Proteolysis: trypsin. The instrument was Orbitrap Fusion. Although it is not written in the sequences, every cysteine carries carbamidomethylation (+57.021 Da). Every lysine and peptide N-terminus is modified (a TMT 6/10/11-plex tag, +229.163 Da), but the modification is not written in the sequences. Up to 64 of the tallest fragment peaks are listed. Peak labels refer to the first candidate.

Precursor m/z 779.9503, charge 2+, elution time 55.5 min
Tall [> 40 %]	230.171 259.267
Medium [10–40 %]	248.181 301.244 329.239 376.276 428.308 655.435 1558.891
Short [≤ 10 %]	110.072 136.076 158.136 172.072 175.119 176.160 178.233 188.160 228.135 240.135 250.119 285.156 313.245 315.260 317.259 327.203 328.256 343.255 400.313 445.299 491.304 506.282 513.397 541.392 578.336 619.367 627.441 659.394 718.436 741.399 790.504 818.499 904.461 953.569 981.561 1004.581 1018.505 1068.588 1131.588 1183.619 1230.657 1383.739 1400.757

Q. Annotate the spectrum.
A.
376.276 y1
491.304 y2
578.336 y3
741.399 y4
904.461 y5
1018.505 y6
1131.588 y7
1230.657 y8
329.239 b1
428.308 b2
541.392 b3
655.435 b4
818.499 b5
981.561 b6
1068.588 b7
1183.619 b8
301.244 a1
400.313 a2
513.397 a3
627.441 a4
790.504 a5
953.569 a6
1558.891 precursor
327.203 int VIN
136.076 immonium Y
230.171 tag ion

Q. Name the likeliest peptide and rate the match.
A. VVINYYSN(+0.98)K
Confidence in the match: confident